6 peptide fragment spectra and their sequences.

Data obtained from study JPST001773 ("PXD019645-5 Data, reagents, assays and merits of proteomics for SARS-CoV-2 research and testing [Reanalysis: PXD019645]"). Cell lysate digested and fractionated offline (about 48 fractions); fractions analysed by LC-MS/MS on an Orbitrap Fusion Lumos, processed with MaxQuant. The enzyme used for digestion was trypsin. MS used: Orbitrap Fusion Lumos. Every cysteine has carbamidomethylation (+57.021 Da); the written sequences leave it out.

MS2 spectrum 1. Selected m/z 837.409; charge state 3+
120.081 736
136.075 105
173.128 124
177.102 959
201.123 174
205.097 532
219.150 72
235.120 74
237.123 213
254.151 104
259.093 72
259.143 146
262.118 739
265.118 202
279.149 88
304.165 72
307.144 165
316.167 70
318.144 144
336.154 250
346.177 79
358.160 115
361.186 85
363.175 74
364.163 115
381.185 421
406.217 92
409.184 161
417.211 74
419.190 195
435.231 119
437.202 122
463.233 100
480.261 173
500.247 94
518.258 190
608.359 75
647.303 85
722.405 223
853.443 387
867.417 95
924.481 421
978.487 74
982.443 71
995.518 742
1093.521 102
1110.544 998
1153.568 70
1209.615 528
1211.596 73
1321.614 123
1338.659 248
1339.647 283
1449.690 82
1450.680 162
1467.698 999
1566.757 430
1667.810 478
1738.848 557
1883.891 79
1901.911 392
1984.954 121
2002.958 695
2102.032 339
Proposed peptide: GFGFVTYATVEEVDAAMNARPHK
Estimated probability: 99%
Not ruled out: none close
Cleavages seen: 17 of 22
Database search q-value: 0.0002
Fragment annotation:
120.08 → Imm-F
136.08 → Imm-Y
173.13 → internal-VT-28
177.10 → a2
201.12 → internal-VT
205.10 → b2
235.12 → internal-PH
237.12 → internal-TY-28
259.09 → internal-EE
262.12 → b3
265.12 → internal-TY
304.17 → internal-GFV
318.14 → internal-TYA-18
336.15 → internal-TYA
358.16 → internal-VEE
409.18 → b4
437.20 → internal-TYAT
608.36 → y5
722.41 → y6
853.44 → y7
924.48 → y8
978.49 → y9-17
995.52 → y9
1093.52 → y10-17
1110.54 → y10
1153.57 → y21^2+
1209.62 → y11
1338.66 → y12
1449.69 → y13-18
1450.68 → y13-17
1467.70 → y13
1566.76 → y14
1667.81 → y15
1738.85 → y16
1883.89 → y17-18
1901.91 → y17
1984.95 → y18-18
2002.96 → y18
2102.03 → y19

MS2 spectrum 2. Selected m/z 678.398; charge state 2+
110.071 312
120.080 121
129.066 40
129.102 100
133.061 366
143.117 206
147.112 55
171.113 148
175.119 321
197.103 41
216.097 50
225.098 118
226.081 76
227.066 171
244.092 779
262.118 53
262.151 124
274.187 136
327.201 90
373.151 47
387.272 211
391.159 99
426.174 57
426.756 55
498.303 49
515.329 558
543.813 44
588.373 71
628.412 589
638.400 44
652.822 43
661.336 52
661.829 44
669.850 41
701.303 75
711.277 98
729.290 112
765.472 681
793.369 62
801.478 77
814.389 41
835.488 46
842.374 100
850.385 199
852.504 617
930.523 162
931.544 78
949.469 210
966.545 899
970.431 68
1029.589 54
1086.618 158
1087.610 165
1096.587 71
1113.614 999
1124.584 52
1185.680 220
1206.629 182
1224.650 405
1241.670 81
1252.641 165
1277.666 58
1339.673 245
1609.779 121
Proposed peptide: GIVGVENVAELKK
Estimated probability: 90%
Not ruled out: none close
Cleavages seen: 7 of 12
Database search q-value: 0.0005
Fragment annotation:
129.10 → y1-18
143.12 → a2
147.11 → y1
171.11 → b2
327.20 → b4
543.81 → y10^2+
588.37 → y5
801.48 → y7
930.52 → y8
1029.59 → y9
1086.62 → y10
1185.68 → y11

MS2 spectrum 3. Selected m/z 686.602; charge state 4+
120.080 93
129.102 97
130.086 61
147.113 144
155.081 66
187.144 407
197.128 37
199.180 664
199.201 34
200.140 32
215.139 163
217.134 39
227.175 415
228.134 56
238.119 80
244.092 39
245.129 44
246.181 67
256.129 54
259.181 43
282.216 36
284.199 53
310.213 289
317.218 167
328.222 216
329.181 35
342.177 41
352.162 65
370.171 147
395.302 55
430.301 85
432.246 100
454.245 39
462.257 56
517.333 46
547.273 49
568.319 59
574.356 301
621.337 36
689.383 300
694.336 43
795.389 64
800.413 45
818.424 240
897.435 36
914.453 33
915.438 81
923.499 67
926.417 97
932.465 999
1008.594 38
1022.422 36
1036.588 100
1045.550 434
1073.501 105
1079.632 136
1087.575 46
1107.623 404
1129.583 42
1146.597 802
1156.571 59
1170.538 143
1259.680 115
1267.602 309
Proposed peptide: RKPADLQNLAPGTNPPFMTFDGEVK
Estimated probability: 99%
Not ruled out: none close
Cleavages seen: 14 of 24
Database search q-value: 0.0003
Fragment annotation:
120.08 → Imm-F
129.10 → y1-18
130.09 → y1-17
147.11 → y1
238.12 → internal-PGT-18
246.18 → y2
256.13 → internal-PGT
370.17 → internal-PGTN
432.25 → y4
462.26 → b8^2+
547.27 → y5
568.32 → b5
694.34 → y6
795.39 → y7
923.50 → b8
926.42 → y8
1008.59 → a9
1036.59 → b9
1073.50 → y9
1079.63 → a10
1107.62 → b10
1156.57 → b21^2+
1170.54 → y10
1267.60 → y11
Likely interfering peptide: ILTINEDGSLGLK/2 at m/z 686.89, with b2 227.18, y3 317.22, b3 328.22, y4 430.30, y5 517.33, y6 574.36, y7 689.38, y8 818.42, y9 932.47, y10 1045.55, y11 1146.60, y12 1259.68

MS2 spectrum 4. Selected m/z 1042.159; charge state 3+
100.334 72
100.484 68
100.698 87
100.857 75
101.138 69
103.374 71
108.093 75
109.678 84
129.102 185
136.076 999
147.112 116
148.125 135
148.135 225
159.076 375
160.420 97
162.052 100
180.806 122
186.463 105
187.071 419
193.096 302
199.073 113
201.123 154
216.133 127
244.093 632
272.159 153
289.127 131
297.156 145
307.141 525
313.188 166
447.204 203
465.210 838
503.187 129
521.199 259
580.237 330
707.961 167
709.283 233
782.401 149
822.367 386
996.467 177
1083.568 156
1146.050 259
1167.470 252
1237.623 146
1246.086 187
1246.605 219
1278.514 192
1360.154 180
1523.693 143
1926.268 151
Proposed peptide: DAGYGGISLAVEGPSKVDIQTEDLEDGTCK
Estimated probability: 90%
Not ruled out: none close
Cleavages seen: 13 of 29
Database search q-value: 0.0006
Fragment annotation:
129.10 → y1-18
136.08 → Imm-Y
147.11 → y1
159.08 → a2
187.07 → b2
201.12 → internal-IS
216.13 → internal-SK
244.09 → b3
272.16 → internal-SLA
307.14 → y2
313.19 → internal-PSK
447.20 → y4-18
465.21 → y4
503.19 → b6-18
521.20 → b6
580.24 → y5
709.28 → y6
822.37 → y7
996.47 → y18^2+
1146.05 → y21^2+
1167.47 → y10
1246.09 → y23^2+
1278.51 → y11-17

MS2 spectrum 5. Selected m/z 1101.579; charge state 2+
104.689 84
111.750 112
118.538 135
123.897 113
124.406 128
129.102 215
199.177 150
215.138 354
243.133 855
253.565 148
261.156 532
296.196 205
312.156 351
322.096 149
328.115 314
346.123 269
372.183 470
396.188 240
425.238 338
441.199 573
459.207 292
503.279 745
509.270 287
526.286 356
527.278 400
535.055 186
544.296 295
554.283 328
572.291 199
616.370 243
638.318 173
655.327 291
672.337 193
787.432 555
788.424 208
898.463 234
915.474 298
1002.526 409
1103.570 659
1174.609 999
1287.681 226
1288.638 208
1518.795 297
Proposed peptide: LEESLLETLATSQGNILENK
Estimated probability: 99%
Not ruled out: none close
Cleavages seen: 13 of 19
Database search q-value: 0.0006
Fragment annotation:
129.10 → y1-18
215.14 → a2
243.13 → b2
261.16 → y2
328.12 → internal-EES-18
346.12 → internal-EES
372.18 → b3
441.20 → b4-18
459.21 → b4
503.28 → y4
544.30 → a5
554.28 → b5-18
572.29 → b5
616.37 → y5
787.43 → y7
898.46 → y8-17
915.47 → b8
1002.53 → y9
1103.57 → y10
1174.61 → y11
1287.68 → b12

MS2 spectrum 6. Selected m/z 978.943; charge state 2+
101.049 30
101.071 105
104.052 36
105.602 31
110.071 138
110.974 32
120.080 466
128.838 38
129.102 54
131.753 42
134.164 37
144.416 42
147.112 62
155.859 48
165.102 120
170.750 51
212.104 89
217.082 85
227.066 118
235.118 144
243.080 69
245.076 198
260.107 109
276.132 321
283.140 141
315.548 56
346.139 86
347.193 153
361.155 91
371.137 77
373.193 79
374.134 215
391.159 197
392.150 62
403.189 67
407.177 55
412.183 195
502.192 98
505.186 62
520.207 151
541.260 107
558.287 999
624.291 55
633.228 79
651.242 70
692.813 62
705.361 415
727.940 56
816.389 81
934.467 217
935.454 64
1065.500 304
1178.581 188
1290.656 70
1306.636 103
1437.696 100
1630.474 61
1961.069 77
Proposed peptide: EDFQMQLMTQFPNAEK
Estimated probability: 99%
Not ruled out: none close
Cleavages seen: 11 of 15
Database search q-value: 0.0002
Fragment annotation:
101.07 → Imm-Q
104.05 → Imm-M
120.08 → Imm-F
129.10 → y1-18
147.11 → y1
212.10 → internal-PN
217.08 → a2
227.07 → b2-18
245.08 → b2
260.11 → internal-QM
276.13 → internal-FQ
283.14 → internal-PNA
347.19 → y3
361.16 → internal-MTQ
374.13 → b3-18
391.16 → internal-DFQ
392.15 → b3
407.18 → internal-FQM
412.18 → internal-PNAE
502.19 → b4-18
520.21 → b4
541.26 → y5-17
558.29 → y5
633.23 → b5-18
651.24 → b5
705.36 → y6
816.39 → y7-17
934.47 → y8
1065.50 → y9
1178.58 → y10
1306.64 → y11
1437.70 → y12